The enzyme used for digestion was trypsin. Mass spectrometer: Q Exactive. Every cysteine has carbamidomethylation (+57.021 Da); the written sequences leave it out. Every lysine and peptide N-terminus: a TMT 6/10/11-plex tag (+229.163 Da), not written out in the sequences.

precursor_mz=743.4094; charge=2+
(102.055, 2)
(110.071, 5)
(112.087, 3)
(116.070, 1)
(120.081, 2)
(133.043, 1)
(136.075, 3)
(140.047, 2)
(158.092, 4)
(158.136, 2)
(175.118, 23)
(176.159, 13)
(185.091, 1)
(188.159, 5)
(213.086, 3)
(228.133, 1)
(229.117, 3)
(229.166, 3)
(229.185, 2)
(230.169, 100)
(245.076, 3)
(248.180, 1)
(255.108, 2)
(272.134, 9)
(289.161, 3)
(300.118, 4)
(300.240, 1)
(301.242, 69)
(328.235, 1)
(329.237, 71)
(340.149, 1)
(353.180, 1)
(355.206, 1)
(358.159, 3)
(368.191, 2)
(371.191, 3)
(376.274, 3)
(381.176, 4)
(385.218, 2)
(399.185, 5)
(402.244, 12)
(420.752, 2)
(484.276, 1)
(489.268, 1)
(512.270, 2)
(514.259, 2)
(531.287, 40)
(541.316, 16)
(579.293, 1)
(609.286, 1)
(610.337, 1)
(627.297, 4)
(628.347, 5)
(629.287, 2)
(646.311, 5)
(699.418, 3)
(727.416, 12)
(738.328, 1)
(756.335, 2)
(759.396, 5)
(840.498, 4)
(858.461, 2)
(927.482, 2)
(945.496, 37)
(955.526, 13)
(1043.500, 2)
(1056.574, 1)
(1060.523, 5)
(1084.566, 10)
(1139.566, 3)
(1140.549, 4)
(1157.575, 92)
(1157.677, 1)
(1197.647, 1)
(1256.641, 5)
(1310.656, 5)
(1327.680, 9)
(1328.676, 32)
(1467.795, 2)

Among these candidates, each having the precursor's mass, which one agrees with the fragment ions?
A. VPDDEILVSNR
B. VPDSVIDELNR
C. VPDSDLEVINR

Candidate B: VPDSVIDELNR. Matched b and y ions per candidate: 9 for A, 19 for B and 13 for C.

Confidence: 99%
Assigned peaks: y1 = 175.12 | y2 = 289.16 | y3 = 402.24 | y4 = 531.29 | y5 = 646.31 | y6 = 759.40 | y7 = 858.46 | y8 = 945.50 | y9 = 1060.52 | y10 = 1157.58 | y10²⁺ = 579.29 | b1 = 329.24 | b3 = 541.32 | b4 = 628.35 | b5 = 727.42 | b6 = 840.50 | b7 = 955.53 | b8 = 1084.57 | b9 = 1197.65 | y1-NH3 = 158.09 | y2-NH3 = 272.13 | y3-NH3 = 385.22 | y4-NH3 = 514.26 | y5-NH3 = 629.29 | y8-H2O = 927.48 | y9-NH3 = 1043.50 | y10-H2O = 1139.57 | y10-NH3 = 1140.55 | b4-H2O = 610.34 | a1 = 301.24 | a5 = 699.42 | a8 = 1056.57 | PD-CO internal = 185.09 | PD internal = 213.09 | LN internal = 228.13 | ID internal = 229.12 | DE internal = 245.08 | PDS internal = 300.12 | IDE-H2O internal = 340.15 | IDE internal = 358.16 | PDSV internal = 399.19 | PDSVI internal = 512.27 | PDSVID internal = 627.30 | imm E = 102.06 | imm R-NH3 = 112.09 | whole tag = 230.17